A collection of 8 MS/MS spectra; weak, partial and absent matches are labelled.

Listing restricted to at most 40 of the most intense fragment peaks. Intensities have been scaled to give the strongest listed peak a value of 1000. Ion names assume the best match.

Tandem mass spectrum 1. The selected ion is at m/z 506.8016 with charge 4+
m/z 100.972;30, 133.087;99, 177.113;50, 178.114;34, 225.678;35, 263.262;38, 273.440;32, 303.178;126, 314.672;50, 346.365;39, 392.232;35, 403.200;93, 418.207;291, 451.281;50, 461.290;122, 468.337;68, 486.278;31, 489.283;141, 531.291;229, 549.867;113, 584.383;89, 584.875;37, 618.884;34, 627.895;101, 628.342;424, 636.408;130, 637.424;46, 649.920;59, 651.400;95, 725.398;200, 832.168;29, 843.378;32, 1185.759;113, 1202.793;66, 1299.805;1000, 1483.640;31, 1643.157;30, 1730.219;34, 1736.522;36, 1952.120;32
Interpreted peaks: y3 (303.178), y4 (418.207), y5 (531.291), y6 (628.342), y6++ (314.672), y7 (725.398), b6++ (468.337), b7++ (549.867), b8 (1185.759), b9 (1299.805), b8-H2O++ (584.383), b8-NH3++ (584.875)
Plausible peptides:
1. [TMT6plex]-ILIRPLYSNPPLN[Deamidated]GAR | 99%
Molecular formula: C90[13C]4H155N24[15N]O24; Precursor error: -0.4 ppm; From protein: Aspartate aminotransferase, mitochondrial (Got2, P05202); Measured neutral mass: 2023.177 Da

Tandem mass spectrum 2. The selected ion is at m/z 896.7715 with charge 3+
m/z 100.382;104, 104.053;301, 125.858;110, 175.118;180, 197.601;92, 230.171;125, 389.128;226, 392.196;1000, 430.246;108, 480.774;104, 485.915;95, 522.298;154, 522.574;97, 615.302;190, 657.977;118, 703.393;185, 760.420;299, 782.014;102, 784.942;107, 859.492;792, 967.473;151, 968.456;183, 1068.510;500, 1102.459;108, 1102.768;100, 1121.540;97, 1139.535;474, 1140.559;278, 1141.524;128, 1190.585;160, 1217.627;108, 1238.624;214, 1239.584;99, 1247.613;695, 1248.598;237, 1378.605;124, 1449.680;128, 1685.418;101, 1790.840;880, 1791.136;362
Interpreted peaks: y1 (175.118), y4 (522.298), y8 (967.473), y9 (1068.510), y10 (1139.535), y11 (1238.624), b4 (703.393), b5 (760.420), b6 (859.492), b9 (1190.585), b10 (1247.613), b12 (1449.680), y10-H2O (1121.540), internal-TDDG (389.128), immonium M (104.053), cleaved tag (230.171)
Plausible peptides:
1. [TMT6plex]-VSC[Propionamide]LGVTDDGMAVATGSWDSFLR selected as M+1 | 99%
Molecular formula: C113[13C]4H184N29[15N]O38S2; From protein: Guanine nucleotide-binding protein subunit beta-4 (Gnb4, P29387); Measured neutral mass: 2687.293 Da (M+1 peak)

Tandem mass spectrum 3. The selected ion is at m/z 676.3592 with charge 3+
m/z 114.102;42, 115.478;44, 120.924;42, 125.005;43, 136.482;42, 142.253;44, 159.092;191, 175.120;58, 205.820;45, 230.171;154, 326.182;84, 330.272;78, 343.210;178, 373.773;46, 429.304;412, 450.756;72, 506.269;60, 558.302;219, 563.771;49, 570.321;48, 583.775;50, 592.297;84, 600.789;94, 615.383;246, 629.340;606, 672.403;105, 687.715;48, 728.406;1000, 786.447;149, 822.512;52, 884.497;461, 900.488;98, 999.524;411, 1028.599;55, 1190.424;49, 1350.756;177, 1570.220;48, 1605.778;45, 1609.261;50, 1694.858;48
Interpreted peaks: y1 (175.120), y3 (343.210), y5 (558.302), y6 (629.340), y7 (728.406), y9 (884.497), y10 (999.524), b2 (429.304), b3 (615.383), b4 (672.403), b5 (786.447), b6 (900.488), y3-NH3 (326.182), b7-NH3++ (506.269), a1 (330.272), immonium W (159.092), cleaved tag (230.171)
Plausible peptides:
1. K[TMT6plex]AWGNNQDGVVASQPAR | 99%
Molecular formula: C84[13C]4H140N27[15N]O27; Precursor error: +0.5 ppm; From protein: Synaptosomal-associated protein 25 (Snap25, P60879); Measured neutral mass: 2026.056 Da

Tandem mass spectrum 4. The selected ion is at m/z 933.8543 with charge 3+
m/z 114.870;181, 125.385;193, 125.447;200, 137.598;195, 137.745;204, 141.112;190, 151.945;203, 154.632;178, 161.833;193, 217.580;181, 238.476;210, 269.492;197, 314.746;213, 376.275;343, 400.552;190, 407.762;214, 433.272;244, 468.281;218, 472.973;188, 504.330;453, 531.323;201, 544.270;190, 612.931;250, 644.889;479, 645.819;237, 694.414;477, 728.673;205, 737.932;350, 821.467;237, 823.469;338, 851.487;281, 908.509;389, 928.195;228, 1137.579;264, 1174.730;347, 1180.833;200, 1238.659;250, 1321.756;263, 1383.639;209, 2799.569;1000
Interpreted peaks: y1 (376.275), y2 (504.330), y4 (821.467), y5 (908.509), y8 (1238.659), b5++ (531.323), b6 (1174.730), b8++ (644.889), b9++ (694.414), b10++ (737.932), b12-NH3++ (823.469), precursor-NH3+++ (928.195)
Plausible peptides:
1. [TMT6plex]-K[TMT6plex]PTEFIGGVSSTTQSW[Dioxidation]VQK[TMT6plex] | 85%
Molecular formula: C117[13C]12H206N27[15N]3O38; Precursor error: -0.4 ppm; From protein: Band 4.1-like protein 3 (Epb41l3, Q9WV92); Measured neutral mass: 2798.541 Da

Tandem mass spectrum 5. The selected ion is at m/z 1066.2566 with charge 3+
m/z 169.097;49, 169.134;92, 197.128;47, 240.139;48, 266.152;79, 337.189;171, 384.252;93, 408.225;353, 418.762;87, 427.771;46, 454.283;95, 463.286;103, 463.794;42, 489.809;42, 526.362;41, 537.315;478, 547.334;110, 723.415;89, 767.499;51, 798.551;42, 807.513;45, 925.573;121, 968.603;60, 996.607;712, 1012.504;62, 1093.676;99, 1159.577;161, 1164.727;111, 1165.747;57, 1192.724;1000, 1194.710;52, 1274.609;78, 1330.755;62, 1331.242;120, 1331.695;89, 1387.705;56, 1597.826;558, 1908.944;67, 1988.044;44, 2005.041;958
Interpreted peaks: y5 (537.315), y7 (723.415), y10 (1012.504), y11 (1159.577), y12 (1274.609), y13 (1387.705), y15 (1597.826), y20 (2005.041), b3 (526.362), b6 (767.499), b6++ (384.252), b7++ (427.771), b8 (925.573), b8++ (463.286), b9 (996.607), b10 (1093.676), b10++ (547.334), b11 (1192.724), y20-NH3 (1988.044), b7-H2O++ (418.762), b8-H2O++ (454.283), b9-H2O++ (489.809), a11 (1164.727), internal-PA (169.097), internal-PV-CO (169.134), internal-PV (197.128), internal-PPA (266.152), internal-PPAA (337.189), internal-PPAAA (408.225)
Plausible peptides:
1. K[TMT6plex]PAAGLSAAPVPPAAAPLLDFSSDSVPPAPR | 50%
2. [TMT6plex]-KPAAGLSAAPVPPAAAPLLDFSSDSVPPAPR | 40%
The peaks do not settle the modification site.
From protein: Reticulon-4 (Rtn4, Q99P72); Measured neutral mass: 3195.748 Da

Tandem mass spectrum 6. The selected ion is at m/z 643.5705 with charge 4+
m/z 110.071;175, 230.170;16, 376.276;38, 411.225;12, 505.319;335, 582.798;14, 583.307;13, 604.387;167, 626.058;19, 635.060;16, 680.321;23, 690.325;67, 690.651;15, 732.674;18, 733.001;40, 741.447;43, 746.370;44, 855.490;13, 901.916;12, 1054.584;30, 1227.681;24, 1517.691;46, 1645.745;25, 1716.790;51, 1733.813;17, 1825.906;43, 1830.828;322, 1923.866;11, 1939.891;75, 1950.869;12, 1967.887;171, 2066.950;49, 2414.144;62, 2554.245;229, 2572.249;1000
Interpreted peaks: y1 (376.276), y2 (505.319), y3 (604.387), y4 (741.447), y5 (855.490), y8 (1054.584), y14 (1825.906), b4 (746.370), b10 (1517.691), b12 (1645.745), b13 (1716.790), b14 (1830.828), b15 (1967.887), b16 (2066.950), b17+++ (732.674), b15-NH3 (1950.869), a15 (1939.891), immonium H (110.071), cleaved tag (230.170)
Plausible peptides:
1. [TMT6plex]-C[Propionamide]QVDENERQN[Deamidated]GAANHVEK[TMT6plex] | 75%
2. [TMT6plex]-C[Propionamide]QVDEN[Deamidated]ERQNGAANHVEK[TMT6plex] | 5%
The peaks do not settle the modification site.
From protein: Sodium/potassium/calcium exchanger 2 (Slc24a2, Q8BUN9); Measured neutral mass: 2570.253 Da

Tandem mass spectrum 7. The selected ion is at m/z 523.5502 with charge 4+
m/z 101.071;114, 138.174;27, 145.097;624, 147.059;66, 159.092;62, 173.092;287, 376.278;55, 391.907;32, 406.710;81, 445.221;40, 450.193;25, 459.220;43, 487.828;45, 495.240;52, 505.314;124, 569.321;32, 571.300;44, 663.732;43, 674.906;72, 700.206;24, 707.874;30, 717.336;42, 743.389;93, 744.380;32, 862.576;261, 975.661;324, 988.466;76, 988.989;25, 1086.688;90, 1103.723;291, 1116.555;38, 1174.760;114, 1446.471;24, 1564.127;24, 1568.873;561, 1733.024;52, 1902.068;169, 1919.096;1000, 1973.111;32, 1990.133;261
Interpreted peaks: y1 (376.278), y2 (505.314), y3 (862.576), y4 (975.661), y5 (1103.723), y6 (1174.760), y7++ (674.906), y10 (1733.024), y11 (1919.096), y12 (1990.133), b2 (173.092), b6 (743.389), b7++ (459.220), b8 (988.466), y5-NH3 (1086.688), y11-NH3 (1902.068), y12-NH3 (1973.111), b11-H2O (1568.873), a2 (145.097), internal-WRLD (571.300), immonium Q (101.071), immonium W (159.092)
Plausible peptides:
1. TAWRLDC[Propionamide]AQLK[TMT6plex]EK[TMT6plex] | 99%
Molecular formula: C87[13C]8H157N23[15N]2O25S; Precursor error: +0.2 ppm; From protein: 2',3'-cyclic-nucleotide 3'-phosphodiesterase (Cnp, P16330); Measured neutral mass: 2090.172 Da

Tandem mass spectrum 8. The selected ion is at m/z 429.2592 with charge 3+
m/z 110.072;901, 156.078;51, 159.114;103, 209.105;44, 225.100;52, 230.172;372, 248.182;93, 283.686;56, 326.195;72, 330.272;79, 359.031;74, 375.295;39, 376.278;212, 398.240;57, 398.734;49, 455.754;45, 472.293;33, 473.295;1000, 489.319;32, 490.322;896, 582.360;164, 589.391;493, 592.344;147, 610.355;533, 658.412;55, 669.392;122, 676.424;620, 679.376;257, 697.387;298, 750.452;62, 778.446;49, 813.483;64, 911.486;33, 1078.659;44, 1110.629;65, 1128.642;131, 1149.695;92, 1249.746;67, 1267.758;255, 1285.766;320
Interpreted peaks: y1 (376.278), y2 (490.322), y3 (589.391), y4 (676.424), y5 (813.483), b2 (473.295), b3 (610.355), b4 (697.387), b5++ (398.734), b6++ (455.754), y4-H2O (658.412), y5-H2O++ (398.240), y6-NH3 (911.486), b3-H2O (592.344), b4-H2O (679.376), b5-H2O (778.446), a1 (330.272), a3 (582.360), a4 (669.392), precursor (1285.766), internal-HS (225.100), immonium H (110.072), cleaved tag (230.172)
Plausible peptides:
1. K[TMT6plex]DHSVNK[TMT6plex] | 80%
Measured neutral mass: 1284.756 Da

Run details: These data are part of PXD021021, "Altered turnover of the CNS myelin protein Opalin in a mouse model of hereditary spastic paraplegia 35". Sample origin: Mus musculus. The study asks how loss of fatty acid 2-hydroxylase (FA2H), the cause of spastic paraplegia 35, changes the protein make-up of central nervous system myelin. Brain myelin from wild-type and FA2H knockout mice aged 6, 13 and 17 months was compared by TMT-labelled quantitative proteomics. Protease used: trypsin. Acquisition was done on LTQ Orbitrap Velos. These are deconvoluted peaks, so an ion of higher charge, the precursor included, can appear at its 1+ m/z.